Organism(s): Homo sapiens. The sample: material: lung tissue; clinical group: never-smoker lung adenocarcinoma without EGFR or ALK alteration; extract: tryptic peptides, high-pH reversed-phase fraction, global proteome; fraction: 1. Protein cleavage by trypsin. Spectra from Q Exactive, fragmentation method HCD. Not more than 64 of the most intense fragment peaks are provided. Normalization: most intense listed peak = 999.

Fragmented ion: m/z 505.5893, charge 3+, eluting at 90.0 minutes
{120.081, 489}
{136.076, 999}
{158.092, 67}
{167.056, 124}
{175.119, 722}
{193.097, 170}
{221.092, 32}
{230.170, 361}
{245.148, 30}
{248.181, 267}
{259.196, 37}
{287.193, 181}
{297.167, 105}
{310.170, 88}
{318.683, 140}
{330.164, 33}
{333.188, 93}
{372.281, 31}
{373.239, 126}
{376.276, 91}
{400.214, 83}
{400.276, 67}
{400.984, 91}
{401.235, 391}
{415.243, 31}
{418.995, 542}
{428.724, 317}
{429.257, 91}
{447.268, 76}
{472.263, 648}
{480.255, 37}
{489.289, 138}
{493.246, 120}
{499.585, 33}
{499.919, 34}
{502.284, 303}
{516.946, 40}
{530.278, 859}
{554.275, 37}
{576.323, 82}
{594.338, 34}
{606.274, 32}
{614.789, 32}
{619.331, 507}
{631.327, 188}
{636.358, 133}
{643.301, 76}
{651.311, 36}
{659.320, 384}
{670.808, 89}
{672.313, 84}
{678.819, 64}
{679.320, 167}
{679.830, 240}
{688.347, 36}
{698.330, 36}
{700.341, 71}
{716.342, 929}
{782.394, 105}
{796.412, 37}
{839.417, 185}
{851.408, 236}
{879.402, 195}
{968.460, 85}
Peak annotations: 175.119 -> y(1) | 489.289 -> y(4) | 245.148 -> y(4)(2+) | 636.358 -> y(5) | 318.683 -> y(5)(2+) | 400.214 -> y(6)(2+) | 428.724 -> y(7)(2+) | 493.246 -> y(8)(2+) | 614.789 -> y(10)(2+) | 287.193 -> b(1) | 401.235 -> b(2) | 530.278 -> b(3) | 659.320 -> b(4) | 716.342 -> b(5) | 879.402 -> b(6) | 158.092 -> y(1)-17 | 415.243 -> y(3)-17 | 472.263 -> y(4)-17 | 619.331 -> y(5)-17 | 310.170 -> y(5)-17(2+) | 782.394 -> y(6)-17 | 839.417 -> y(7)-17 | 968.460 -> y(8)-17 | 606.274 -> y(10)-17(2+) | 698.330 -> b(5)-18 | 259.196 -> a(1) | 373.239 -> a(2) | 502.284 -> a(3) | 631.327 -> a(4) | 688.347 -> a(5) | 851.408 -> a(6) | 499.585 -> parent-18(3+) | 499.919 -> parent-17(3+) | 193.097 -> GY-28 internal | 221.092 -> GY internal | 120.081 -> immonium F | 136.076 -> immonium Y | 230.170 -> tag ion
Assignment: (+229.16)-GNEEGYFGTRR, almost certain, 99%
PTMs: a TMT 6/10/11-plex tag on the N-terminus
Chemical formula: C62[13C]4H100N19[15N]O21
Calculated mass: 1513.7476 Da
Intensity explained: 78%
Protein match: Fibulin-2 (FBLN2, P98095)
Taxon: Homo sapiens
Neutral mass: 1513.746 Da